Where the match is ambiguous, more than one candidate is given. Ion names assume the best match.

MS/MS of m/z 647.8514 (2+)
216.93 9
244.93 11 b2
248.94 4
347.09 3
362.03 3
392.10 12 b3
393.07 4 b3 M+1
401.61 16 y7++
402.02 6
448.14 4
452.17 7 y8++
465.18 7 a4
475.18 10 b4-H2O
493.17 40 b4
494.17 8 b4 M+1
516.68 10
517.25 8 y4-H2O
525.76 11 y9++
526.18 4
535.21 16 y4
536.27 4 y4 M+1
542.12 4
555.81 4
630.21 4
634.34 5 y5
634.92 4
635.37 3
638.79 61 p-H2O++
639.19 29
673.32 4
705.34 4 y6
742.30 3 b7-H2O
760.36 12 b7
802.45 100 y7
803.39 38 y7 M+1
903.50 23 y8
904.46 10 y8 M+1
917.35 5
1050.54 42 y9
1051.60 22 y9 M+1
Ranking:
#1 MIFTPAVFNVR	0.50
#2 MLFTPAVFNVR	0.50
Leucine and isoleucine cannot be told apart here.
Neutral mass: 1293.688 Da

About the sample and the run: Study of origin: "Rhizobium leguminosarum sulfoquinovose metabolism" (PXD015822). The sample was obtained from Rhizobium cf. leguminosarum. Sample details: material: whole cell lysate; treatment: sulfoquinovose. Digest: trypsin. The instrument was LTQ Orbitrap Elite, and the fragmentation method was CID. Expect fragment mass errors of up to 0.5 m/z.